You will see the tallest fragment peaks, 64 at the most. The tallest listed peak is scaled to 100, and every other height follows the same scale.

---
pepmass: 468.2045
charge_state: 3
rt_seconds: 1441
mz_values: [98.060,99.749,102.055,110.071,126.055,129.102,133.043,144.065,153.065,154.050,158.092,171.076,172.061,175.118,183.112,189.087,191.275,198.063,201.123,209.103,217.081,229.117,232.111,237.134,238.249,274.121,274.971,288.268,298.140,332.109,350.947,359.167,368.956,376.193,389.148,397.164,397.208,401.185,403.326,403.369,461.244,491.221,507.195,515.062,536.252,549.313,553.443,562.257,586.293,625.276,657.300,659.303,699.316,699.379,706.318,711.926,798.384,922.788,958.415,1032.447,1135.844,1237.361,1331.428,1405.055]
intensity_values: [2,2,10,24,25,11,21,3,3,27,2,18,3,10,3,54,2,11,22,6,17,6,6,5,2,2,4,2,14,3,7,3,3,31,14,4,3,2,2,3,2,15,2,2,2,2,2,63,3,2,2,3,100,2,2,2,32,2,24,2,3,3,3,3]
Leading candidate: SEDLC[Carbamidomethyl]VHADSNR [near certain, 99%]
Modifications: carbamidomethylation on C5 | Monoisotopic mass: 1401.5943 Da | Precursor error: -1.9 ppm | Cleavages seen: 9 of 11 | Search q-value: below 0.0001 | Source protein: SHSP domain-containing protein (A0A5K4F2Q3) | Protein positions: 282-293 | Species: Schistosoma mansoni | Residues whose order the peaks leave open: S1-E2, S10-N11
Marked peaks: E immonium 102.055; H immonium 110.071; C(cam) immonium 133.043; y(1)-NH3 158.092; y(1) 175.118; a(2) 189.087; internal DL-CO 201.123; internal HA 209.103; b(2) 217.081; internal DL 229.117; internal VH 237.134; internal LC[Carbamidomethyl] 274.121; b(3) 332.109; y(3)-NH3 359.167; y(3) 376.193; internal DLC[Carbamidomethyl] 389.148; internal C[Carbamidomethyl]VH 397.164; y(4) 491.221; y(9)²⁺ 536.252; y(5) 562.257; y(6) 699.316; y(7) 798.384; y(8) 958.415

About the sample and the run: Taxon: Schistosoma mansoni. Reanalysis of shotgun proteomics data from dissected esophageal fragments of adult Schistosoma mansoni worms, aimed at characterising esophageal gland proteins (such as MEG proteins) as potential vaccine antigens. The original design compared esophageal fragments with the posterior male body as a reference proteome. Recorded for this sample: material: esophageal fragment of adult worm; time: adult, 45 days after mouse infection. Proteins were digested with trypsin. The instrument used was Q Exactive HF.